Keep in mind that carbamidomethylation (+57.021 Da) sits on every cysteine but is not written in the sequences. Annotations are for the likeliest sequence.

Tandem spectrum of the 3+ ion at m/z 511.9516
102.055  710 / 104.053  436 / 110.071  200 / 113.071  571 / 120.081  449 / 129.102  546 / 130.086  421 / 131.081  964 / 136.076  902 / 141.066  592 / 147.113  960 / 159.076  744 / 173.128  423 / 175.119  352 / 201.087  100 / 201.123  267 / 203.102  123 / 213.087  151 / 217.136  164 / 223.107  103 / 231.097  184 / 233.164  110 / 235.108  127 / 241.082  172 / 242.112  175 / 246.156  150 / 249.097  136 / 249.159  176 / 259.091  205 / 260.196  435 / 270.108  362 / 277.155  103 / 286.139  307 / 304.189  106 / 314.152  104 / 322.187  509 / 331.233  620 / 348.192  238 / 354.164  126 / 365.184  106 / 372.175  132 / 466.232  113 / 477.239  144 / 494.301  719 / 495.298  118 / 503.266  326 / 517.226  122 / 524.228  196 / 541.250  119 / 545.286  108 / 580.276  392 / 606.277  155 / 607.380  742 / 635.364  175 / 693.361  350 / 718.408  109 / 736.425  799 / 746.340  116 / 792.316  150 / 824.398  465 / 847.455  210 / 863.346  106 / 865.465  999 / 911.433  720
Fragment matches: 102.055 (imm E), 110.071 (imm H), 129.102 (y1-H2O), 130.086 (y1-NH3), 147.113 (y1), 260.196 (y2), 545.286 (b9 2+), 635.364 (b5), 847.455 (b7)
Call: LRDLHPDLEGQLK (90%)
PTMs: none | Formula: C67H112N20O21 | Precursor mass error: +1.2 ppm | Bonds covered: 5 of 12 | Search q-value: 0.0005 | Residues the ladder does not order: L1-H5, P6-D7, L8-E9, G10-Q11
Likely also present: LSMINTMSK, 2+, precursor 512.76. Ions: 201.123 (b2), 365.184 (y3), 466.232 (y4), 580.276 (y5), 693.361 (y6), 824.398 (y7), 911.433 (y8)

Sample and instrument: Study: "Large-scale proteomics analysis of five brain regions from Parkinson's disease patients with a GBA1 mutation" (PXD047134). Sample: Homo sapiens. Sample details: material: brain tissue; clinical group: idiopathic Parkinson's disease. Protease used: trypsin. Note that the data were acquired on Q Exactive HF with HCD fragmentation.